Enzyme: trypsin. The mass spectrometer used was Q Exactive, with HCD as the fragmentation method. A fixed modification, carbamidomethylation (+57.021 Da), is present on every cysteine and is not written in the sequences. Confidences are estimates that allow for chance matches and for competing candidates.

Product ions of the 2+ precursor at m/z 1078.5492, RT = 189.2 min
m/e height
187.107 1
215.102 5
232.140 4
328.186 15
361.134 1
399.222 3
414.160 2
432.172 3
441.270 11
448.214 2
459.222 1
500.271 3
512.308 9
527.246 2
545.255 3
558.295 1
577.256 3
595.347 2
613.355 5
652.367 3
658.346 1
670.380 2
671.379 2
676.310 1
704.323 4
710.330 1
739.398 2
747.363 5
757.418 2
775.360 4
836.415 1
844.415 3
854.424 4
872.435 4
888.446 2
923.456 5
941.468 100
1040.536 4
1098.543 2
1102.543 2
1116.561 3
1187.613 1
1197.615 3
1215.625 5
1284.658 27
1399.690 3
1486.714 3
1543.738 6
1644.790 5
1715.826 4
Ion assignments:
- 232.140: y2 +GR
- 448.214: y4 +TD
- 577.256: y5 +E
- 747.363: y7 +GI
- 844.415: y8 +P
- 941.468: y9 +P
- 1040.536: y10 +V
- 1187.613: y11 +F
- 1284.658: y12 +P
- 1399.690: y13 +D
- 1486.714: y14 +S
- 1543.738: y15 +G
- 1644.790: y16 +T
- 1715.826: y17 +A
- 441.270: b4
- 512.308: b5 +A
- 613.355: b6 +T
- 670.380: b7 +G
- 872.435: b9 +SD
- 1116.561: b11 +PF
- 1215.625: b12 +V
- 923.456: y9-H2O
- 595.347: b6-H2O
- 652.367: b7-H2O
- 739.398: b8-H2O
- 854.424: b9-H2O
- 1098.543: b11-H2O
- 1197.615: b12-H2O
- 361.134: TGSD internal
- 459.222: DPFV internal
First choice: EVIVATGSDPFVPPGIETDGR, 95%
Formula: C95H150N24O33
Calculated mass: 2155.0797 Da
Cleavages seen: 14 of 20
Precursor neutral mass: 2155.084 Da
Order not shown by the fragments: E1-V4, G15-I16, T18-D19, G20-R21